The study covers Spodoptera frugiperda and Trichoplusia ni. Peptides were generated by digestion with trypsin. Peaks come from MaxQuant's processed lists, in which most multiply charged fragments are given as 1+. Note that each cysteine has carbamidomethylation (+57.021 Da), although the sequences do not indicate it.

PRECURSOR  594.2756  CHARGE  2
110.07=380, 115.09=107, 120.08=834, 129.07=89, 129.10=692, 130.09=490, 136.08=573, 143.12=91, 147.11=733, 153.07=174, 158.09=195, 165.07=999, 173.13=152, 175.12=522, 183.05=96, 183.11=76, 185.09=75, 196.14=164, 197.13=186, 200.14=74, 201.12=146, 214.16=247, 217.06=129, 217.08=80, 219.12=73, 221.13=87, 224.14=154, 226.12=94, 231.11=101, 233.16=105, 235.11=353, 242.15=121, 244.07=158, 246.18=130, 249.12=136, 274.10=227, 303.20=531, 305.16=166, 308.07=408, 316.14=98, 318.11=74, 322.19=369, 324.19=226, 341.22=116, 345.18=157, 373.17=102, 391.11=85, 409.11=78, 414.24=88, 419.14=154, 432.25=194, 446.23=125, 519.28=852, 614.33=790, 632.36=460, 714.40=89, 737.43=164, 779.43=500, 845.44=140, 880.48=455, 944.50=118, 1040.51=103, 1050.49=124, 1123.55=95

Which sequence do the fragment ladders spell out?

Precursor m/z = 594.2756, charge = 2+, neutral mass = 1186.537 Da.

y ions in order from the C-terminus, measured from water plus a proton (19.018):
y1 147.11: +128.09 = K
y2 246.18: +99.07 = V
y3 303.20: +57.02 = G
y4 432.25: +129.05 = E
y5 519.28: +87.03 = S
y6 632.36: +113.08 = L/I
y7 779.43: +147.07 = F
y8 880.48: +101.05 = T
y9 1040.51: +160.03 = C(+57.02)
The whole peptide (MH+) lies 147.03 above the last y ion, matching M(+15.99)

M(+15.99)CTFISEGVK, calculated mass 1186.536 Da, is the peptide that was matched. Note that the steps do not separate L from I.

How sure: 99%
Fragment annotation: y5 at 519.28 | imm. F at 120.08 | y1 at 147.11 | y1-18 at 129.10 | y3 at 303.20 | y7 at 779.43 | y1-17 at 130.09 | y6 at 632.36 | y8 at 880.48 | b2 at 308.07 | int. SEG at 274.10 | y4 at 432.25 | b2-64 at 244.07 | y2 at 246.18 | y9 at 1040.51 | int. SEGV at 373.17 | y4-18 at 414.24 | b3-18 at 391.11